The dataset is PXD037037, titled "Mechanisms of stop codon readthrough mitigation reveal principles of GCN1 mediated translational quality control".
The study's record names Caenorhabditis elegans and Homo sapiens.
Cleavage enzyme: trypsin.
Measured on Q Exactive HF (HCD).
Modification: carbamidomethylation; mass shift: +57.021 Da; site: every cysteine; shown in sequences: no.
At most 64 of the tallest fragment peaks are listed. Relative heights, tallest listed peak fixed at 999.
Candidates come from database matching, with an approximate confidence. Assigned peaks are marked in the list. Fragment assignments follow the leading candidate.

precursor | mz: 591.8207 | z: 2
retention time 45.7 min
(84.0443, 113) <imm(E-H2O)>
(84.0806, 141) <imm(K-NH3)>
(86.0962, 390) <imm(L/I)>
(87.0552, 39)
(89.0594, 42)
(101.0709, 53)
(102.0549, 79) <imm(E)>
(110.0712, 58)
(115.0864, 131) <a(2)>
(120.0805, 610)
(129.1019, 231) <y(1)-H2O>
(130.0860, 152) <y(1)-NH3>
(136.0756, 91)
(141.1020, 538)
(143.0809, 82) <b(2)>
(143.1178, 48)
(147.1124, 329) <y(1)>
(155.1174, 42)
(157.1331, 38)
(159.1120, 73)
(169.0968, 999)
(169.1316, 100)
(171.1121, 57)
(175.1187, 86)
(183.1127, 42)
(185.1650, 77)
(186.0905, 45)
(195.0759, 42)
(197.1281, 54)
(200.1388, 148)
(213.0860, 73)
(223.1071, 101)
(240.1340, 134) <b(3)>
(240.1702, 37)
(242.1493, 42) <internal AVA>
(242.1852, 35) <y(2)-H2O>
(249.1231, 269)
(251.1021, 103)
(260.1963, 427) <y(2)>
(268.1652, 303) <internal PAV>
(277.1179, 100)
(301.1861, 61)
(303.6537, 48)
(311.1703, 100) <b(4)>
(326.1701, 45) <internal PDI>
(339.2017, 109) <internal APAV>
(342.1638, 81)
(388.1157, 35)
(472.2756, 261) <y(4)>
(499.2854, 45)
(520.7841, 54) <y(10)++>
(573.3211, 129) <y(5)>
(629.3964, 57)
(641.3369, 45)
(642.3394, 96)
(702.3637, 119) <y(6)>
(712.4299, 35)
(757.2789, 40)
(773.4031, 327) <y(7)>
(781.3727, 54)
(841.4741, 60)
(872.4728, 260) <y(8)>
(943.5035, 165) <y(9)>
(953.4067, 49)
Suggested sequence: AAPAVAETPDIK, probability 0.99
Molecular formula: C52H87N13O18 | Theoretical neutral mass: 1181.6292 Da | Precursor error: -2.0 ppm | Matched intensity: 47% | Backbone bonds with an ion: 9 of 11 | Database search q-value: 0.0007 | Species: Homo sapiens | Neutral mass: 1181.627 Da | Specificity: one end was not made by the enzyme